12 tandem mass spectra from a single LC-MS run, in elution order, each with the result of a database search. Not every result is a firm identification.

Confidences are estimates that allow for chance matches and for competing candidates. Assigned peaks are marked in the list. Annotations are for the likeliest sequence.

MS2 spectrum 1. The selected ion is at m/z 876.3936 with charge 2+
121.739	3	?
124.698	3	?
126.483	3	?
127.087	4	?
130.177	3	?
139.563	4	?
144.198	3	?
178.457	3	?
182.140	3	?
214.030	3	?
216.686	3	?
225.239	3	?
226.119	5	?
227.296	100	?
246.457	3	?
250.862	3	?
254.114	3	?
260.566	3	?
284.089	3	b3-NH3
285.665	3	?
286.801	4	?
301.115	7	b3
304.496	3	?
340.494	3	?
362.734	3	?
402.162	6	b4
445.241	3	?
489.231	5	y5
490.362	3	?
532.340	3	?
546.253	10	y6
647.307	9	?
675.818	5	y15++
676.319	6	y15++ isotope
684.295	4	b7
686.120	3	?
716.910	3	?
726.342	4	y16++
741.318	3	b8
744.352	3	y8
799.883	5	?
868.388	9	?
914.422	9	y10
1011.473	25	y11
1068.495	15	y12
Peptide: NGETGPQGPP[Oxidation]GPTGP[Oxidation]GGDK
Confidence in the match: more likely than not, 70%
Other contenders: -

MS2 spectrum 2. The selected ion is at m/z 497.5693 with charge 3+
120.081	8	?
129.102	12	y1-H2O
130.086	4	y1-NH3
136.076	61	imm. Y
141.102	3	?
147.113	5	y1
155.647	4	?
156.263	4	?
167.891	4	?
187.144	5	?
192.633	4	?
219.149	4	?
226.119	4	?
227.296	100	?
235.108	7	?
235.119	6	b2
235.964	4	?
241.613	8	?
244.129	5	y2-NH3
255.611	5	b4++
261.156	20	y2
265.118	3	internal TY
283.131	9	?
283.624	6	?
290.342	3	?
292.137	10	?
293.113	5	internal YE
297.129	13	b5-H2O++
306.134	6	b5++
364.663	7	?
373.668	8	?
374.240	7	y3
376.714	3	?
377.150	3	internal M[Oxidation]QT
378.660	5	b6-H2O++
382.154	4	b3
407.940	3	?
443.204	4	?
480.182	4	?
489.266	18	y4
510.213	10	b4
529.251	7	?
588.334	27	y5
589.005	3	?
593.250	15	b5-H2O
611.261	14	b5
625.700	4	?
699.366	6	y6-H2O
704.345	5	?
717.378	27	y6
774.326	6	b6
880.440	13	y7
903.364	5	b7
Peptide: PHM[Oxidation]QTYEVDLNK
Confidence in the match: almost certain, 98%
Other contenders: -
Calculated monoisotopic mass: 1489.6871 Da
Error: -0.7 ppm
Taxon: Homo sapiens
Residues whose order the peaks leave open: P1-H2

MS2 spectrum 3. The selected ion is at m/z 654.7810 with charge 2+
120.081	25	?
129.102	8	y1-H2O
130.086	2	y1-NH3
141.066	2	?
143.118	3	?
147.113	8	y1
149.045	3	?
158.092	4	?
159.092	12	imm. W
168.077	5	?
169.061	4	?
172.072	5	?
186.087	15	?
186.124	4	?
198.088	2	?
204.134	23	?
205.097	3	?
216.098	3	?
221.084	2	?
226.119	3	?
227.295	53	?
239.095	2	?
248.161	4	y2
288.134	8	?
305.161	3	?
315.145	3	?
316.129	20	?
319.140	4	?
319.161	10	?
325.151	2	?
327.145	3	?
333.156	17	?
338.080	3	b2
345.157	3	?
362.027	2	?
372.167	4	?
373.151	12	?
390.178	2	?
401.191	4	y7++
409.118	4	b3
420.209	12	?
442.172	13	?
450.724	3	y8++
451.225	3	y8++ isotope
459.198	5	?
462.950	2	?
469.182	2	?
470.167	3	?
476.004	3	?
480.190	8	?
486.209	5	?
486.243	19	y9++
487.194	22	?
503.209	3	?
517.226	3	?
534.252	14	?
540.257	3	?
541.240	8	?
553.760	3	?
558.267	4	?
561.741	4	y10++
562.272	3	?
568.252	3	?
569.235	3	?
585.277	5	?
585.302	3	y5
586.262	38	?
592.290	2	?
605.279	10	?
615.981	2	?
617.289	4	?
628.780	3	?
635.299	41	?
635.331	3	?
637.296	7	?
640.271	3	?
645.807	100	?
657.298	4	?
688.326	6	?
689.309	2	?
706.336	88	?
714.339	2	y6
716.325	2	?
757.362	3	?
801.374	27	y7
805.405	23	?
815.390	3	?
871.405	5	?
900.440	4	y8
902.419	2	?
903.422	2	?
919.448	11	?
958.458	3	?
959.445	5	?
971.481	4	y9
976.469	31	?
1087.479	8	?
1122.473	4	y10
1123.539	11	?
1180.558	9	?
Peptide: WC[Trioxidation]AVSEHEATK
Confidence in the match: about even, 40%
Other contenders: -

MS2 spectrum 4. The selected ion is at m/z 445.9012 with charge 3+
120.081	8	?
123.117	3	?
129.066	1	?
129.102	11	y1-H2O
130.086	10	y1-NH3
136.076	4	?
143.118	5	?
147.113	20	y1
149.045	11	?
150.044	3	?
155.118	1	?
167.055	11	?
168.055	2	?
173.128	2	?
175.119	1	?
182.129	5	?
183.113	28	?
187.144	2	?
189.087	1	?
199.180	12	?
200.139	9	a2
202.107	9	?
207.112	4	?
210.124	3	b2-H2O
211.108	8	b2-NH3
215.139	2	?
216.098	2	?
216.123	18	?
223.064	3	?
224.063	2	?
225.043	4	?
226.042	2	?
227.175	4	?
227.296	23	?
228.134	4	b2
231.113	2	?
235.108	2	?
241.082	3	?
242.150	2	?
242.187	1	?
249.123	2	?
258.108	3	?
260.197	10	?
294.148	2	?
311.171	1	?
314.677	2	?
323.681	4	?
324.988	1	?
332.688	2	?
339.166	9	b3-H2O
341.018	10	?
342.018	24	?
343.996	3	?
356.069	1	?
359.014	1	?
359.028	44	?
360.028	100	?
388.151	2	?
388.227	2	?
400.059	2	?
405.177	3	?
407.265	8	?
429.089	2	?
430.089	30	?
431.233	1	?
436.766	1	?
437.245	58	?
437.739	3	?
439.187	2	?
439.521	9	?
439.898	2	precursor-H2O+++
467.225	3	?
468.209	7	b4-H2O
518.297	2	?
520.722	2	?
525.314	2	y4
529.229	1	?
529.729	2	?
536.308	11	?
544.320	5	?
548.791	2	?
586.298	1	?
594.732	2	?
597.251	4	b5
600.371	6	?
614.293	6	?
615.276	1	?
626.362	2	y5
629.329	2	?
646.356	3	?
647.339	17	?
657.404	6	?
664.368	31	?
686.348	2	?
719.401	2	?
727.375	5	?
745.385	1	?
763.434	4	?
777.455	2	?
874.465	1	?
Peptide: QVEEE[Dehydrated]LTHLQK
Confidence in the match: less likely, 15%
Other contenders: QVE[Dehydrated]EELTHLQK (less likely, 15%); QVEE[Dehydrated]ELTHLQK (less likely, 10%)
The peaks do not settle the modification site.

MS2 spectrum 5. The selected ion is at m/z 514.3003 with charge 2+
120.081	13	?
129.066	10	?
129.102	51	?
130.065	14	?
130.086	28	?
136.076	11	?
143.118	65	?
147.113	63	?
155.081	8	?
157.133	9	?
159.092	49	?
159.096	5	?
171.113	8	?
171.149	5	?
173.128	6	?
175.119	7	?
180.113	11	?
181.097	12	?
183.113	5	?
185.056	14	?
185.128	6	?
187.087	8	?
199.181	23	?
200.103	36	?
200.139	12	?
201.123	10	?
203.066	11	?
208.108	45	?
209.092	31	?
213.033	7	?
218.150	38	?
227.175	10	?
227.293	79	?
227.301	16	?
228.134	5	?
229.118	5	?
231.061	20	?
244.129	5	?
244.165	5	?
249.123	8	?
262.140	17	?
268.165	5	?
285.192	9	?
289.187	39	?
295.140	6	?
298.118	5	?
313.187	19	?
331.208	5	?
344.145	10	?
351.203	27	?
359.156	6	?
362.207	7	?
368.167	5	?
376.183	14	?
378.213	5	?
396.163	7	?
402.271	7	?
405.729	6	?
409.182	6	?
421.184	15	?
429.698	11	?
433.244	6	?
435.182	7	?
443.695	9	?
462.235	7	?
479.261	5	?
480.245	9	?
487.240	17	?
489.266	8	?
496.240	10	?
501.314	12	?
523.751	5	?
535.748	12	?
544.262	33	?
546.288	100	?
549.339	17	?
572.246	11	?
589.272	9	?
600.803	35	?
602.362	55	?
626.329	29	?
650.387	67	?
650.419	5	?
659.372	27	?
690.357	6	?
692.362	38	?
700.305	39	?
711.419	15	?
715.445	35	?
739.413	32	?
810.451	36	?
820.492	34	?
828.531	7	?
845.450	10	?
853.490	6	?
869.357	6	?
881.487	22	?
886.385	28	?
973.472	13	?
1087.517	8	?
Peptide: no reliable match

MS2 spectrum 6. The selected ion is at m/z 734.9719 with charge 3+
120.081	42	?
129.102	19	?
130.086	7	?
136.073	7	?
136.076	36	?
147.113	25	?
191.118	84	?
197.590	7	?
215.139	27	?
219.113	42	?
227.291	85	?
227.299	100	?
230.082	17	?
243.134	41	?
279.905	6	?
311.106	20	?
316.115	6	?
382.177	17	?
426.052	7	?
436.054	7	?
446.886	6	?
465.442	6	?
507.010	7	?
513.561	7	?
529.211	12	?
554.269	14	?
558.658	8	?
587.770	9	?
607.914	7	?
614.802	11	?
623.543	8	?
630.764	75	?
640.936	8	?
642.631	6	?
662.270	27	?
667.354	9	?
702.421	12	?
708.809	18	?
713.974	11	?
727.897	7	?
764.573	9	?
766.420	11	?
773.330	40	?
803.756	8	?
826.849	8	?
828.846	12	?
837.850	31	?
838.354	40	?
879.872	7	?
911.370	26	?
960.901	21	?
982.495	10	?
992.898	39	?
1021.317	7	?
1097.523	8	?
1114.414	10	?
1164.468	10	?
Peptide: no peptide assigned

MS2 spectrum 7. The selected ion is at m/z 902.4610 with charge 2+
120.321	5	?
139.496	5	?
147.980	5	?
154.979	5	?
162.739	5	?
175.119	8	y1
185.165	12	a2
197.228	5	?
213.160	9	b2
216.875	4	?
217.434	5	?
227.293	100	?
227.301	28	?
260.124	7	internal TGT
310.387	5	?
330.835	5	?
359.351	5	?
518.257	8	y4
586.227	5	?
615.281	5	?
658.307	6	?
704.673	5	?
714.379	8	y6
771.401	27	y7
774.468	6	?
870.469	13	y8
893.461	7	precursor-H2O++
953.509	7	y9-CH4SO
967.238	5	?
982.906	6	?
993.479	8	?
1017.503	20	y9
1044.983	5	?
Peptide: IVDTGTSLM[Oxidation]VGPVDEVR
Confidence in the match: highly likely, 90%
Other contenders: -
Calculated monoisotopic mass: 1802.9084 Da
Error: -0.5 ppm
Taxon: Homo sapiens
Specificity: one end was not made by the enzyme
Residues whose order the peaks leave open: I1-V2, D3-L8, P12-V13, D14-V16

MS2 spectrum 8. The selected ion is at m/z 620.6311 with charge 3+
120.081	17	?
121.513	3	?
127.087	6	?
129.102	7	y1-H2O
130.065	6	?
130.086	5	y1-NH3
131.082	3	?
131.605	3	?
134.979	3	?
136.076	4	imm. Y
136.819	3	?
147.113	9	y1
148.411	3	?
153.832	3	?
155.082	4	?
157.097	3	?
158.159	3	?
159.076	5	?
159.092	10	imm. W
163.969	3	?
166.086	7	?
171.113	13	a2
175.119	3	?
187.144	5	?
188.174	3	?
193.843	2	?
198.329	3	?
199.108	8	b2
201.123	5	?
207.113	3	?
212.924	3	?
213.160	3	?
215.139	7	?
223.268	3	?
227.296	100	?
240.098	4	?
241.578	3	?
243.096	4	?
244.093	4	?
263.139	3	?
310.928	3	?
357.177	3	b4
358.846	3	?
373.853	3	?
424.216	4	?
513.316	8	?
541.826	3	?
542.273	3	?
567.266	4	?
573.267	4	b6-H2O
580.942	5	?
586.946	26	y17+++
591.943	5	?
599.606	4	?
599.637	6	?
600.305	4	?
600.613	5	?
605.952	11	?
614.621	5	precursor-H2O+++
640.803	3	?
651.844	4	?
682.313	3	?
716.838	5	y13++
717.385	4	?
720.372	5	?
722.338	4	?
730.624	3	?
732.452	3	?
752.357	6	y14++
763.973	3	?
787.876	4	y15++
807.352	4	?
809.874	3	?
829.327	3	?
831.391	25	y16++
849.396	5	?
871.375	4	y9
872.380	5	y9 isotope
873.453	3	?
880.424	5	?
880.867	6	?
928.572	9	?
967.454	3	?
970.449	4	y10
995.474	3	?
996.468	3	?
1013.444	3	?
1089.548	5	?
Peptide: TPSAAYLWVGTGASEAEK, carrying a sodium ion in place of a proton (+21.982 Da) at an undetermined site
Confidence in the match: about even, 40%
Other contenders: -

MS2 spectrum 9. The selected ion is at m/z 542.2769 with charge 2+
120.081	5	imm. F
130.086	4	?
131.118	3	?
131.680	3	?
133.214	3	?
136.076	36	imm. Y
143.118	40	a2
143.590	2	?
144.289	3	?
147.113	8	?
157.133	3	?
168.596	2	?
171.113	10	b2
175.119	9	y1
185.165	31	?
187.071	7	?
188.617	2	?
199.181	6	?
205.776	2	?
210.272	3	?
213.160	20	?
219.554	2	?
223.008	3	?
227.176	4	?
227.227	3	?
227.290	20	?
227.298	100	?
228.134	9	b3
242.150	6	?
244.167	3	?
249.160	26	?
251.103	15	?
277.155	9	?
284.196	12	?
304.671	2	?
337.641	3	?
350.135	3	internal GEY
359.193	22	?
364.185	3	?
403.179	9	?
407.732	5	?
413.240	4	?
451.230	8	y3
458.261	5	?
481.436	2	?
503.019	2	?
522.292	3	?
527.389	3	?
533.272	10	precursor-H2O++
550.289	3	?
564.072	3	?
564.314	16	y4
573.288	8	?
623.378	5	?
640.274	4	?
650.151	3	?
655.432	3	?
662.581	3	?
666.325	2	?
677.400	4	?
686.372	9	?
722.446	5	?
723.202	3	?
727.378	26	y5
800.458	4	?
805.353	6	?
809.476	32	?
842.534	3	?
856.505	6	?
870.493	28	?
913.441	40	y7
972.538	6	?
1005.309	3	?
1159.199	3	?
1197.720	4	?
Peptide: GLGEYLFER
Confidence in the match: almost certain, 99%
Other contenders: -
Calculated monoisotopic mass: 1082.5397 Da
Error: -0.4 ppm
Taxon: Homo sapiens
Specificity: one end was not made by the enzyme
Residues whose order the peaks leave open: G1-L2, F7-E8

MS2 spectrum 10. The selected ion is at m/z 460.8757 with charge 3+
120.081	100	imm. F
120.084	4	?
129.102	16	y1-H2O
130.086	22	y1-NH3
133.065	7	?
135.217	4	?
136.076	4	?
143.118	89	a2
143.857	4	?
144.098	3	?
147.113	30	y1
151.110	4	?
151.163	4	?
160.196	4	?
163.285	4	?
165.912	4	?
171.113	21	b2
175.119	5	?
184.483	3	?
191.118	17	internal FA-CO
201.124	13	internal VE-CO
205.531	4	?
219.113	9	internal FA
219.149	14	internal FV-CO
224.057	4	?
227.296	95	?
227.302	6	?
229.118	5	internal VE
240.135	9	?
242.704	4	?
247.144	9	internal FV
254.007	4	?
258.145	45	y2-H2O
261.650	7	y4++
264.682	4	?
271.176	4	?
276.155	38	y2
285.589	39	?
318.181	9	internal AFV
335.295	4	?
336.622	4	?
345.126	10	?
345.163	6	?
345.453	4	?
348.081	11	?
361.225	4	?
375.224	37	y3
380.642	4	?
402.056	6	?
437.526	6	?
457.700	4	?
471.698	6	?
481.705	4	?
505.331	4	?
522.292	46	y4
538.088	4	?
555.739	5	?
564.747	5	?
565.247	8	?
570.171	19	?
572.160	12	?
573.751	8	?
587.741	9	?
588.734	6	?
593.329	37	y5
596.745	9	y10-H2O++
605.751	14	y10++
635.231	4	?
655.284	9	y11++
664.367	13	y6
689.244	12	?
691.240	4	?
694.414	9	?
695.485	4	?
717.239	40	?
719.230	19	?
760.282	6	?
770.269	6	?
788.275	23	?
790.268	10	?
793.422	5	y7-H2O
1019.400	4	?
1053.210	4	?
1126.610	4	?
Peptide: AVM[Oxidation]DDFAAFVEK + a sodium ion in place of a proton (+21.982 Da) (site open)
Confidence in the match: highly likely, 90%
Other contenders: -
Taxon: Homo sapiens

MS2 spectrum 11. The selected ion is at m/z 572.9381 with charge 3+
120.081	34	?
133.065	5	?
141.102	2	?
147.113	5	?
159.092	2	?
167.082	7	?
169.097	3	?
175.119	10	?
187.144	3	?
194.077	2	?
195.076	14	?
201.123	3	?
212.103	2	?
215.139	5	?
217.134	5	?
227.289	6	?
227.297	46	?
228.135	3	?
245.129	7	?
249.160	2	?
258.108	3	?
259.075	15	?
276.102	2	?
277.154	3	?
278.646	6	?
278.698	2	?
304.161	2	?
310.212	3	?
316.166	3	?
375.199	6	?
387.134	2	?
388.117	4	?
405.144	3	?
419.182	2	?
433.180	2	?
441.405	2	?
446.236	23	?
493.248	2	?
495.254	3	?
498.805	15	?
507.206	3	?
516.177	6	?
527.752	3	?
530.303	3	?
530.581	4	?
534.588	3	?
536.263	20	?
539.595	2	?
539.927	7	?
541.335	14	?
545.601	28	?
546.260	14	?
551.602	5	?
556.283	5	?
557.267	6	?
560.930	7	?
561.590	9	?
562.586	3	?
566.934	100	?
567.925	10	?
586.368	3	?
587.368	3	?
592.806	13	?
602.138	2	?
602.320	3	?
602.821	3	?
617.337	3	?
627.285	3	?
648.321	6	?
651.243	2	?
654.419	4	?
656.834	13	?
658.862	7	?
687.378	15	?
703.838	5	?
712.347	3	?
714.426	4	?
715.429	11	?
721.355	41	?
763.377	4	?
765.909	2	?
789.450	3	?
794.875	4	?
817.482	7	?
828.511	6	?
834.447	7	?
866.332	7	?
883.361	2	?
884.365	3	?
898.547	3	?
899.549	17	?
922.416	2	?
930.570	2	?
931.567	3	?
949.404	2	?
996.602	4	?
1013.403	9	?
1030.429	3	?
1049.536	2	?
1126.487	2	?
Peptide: unassigned

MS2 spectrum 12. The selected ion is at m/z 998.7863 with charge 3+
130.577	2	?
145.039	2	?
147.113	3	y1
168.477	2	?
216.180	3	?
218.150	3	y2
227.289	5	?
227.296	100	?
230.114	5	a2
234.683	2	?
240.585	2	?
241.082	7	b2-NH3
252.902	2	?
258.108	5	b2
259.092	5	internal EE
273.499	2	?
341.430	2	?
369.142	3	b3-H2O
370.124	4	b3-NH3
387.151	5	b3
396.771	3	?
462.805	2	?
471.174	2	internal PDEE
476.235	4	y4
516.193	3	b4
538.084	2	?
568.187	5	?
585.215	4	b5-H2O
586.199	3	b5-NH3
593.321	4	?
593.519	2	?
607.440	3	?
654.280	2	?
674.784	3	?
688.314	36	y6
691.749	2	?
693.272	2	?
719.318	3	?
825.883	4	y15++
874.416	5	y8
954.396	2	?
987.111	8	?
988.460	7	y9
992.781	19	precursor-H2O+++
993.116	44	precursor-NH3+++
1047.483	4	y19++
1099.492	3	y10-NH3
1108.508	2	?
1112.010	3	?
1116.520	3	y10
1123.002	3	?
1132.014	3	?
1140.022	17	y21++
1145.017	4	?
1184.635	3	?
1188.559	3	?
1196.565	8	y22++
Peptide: QEEESLGQVTDQVEVNAQNSVPDEEAK, carrying a sodium ion in place of a proton (+21.982 Da) at an undetermined site
Confidence in the match: highly likely, 90%
Other contenders: -
Taxon: Homo sapiens

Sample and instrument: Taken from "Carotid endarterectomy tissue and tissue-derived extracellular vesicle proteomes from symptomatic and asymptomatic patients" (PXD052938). The sample originates from Homo sapiens. Carotid endarterectomy specimens from symptomatic and asymptomatic patients were dissected into the maximally diseased plaque zone and adjacent marginal zones. Extracellular vesicles were isolated from each region and profiled by label-free proteomics alongside a subset of intact tissues. The aim is to see how the plaque vesicle proteome differs by symptom status and tissue region. The protease here was trypsin. Note that the data were acquired on Orbitrap Exploris 480 with HCD fragmentation.